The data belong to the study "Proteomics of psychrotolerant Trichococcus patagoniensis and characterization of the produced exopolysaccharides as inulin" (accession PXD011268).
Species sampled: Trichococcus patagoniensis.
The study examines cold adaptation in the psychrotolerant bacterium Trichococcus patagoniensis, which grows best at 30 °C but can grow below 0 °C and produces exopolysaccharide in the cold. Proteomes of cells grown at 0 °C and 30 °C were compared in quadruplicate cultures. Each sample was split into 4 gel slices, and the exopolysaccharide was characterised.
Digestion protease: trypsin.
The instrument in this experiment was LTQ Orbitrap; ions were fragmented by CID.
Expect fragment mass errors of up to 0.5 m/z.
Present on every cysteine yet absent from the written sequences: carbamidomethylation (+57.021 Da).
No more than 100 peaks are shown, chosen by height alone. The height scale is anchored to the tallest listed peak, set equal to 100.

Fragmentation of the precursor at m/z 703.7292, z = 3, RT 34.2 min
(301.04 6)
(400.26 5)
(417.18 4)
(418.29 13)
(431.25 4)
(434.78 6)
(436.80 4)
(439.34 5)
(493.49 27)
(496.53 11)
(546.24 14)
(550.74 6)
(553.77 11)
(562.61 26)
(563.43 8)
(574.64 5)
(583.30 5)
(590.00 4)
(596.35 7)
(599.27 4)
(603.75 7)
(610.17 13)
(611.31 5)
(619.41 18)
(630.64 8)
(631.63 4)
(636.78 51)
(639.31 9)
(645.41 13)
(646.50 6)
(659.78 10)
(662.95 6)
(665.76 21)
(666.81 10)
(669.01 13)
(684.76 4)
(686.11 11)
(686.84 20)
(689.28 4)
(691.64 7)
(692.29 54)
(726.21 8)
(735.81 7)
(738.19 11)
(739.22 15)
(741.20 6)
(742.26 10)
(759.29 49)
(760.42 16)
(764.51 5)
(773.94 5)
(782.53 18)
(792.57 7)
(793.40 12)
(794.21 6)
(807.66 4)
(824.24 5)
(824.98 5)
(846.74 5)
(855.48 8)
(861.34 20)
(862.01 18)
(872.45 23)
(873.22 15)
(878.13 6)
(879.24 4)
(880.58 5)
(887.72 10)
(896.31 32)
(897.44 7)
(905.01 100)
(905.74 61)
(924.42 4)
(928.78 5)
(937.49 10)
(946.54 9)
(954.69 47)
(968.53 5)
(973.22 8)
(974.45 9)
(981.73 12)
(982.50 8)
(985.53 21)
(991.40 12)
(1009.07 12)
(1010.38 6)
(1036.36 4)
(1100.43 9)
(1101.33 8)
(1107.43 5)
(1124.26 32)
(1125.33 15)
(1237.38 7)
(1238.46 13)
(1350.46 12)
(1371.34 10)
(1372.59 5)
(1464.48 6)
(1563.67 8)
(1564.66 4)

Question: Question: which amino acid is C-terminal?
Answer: Lysine, i.e. K.

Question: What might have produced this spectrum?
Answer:
1) NSVSHNVSALDLLNVKTVAK (secure, 99%)

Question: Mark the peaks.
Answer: b(3) at 301.04, y(4) at 418.29, y(8)++ at 436.80, y(9)++ at 493.49, y(5) at 546.24, y(10)++ at 550.74, b(11)-H2O++ at 553.77, b(11)++ at 562.61, b(12)-H2O++ at 610.17, b(12)++ at 619.41, y(18)+++ at 636.78, b(6) at 639.31, y(6) at 645.41, y(6) isotope at 646.50, y(19)+++ at 665.76, y(13)++ at 686.84, y(14)++ at 735.81, b(7) at 738.19, y(7)-NH3 at 742.26, y(7) at 759.29, y(7) isotope at 760.42, b(15)++ at 782.53, y(15)++ at 793.40, y(8)-NH3 at 855.48, y(16)++ at 861.34, y(8) at 872.45, b(9) at 896.31, b(9) isotope at 897.44, y(17)++ at 905.01, b(18)-H2O++ at 937.49, b(18)++ at 946.54, y(18)++ at 954.69, y(9)-NH3 at 968.53, b(19)++ at 981.73, y(9) at 985.53, b(10)-H2O at 991.40, y(10) at 1100.43, b(11)-NH3 at 1107.43, b(11) at 1124.26, b(11) isotope at 1125.33, b(12) at 1237.38, b(13) at 1350.46, b(15) at 1563.67, b(15) isotope at 1564.66

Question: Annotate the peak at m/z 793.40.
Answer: The ion at m/z 793.40 is y(15)++, corresponding to the last 15 residues (NVSALDLLNVKTVAK), charge 2+.

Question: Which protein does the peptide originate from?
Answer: Aldehyde-alcohol dehydrogenase (C8U37_1337, A0A2T5I843), residues 437 to 456.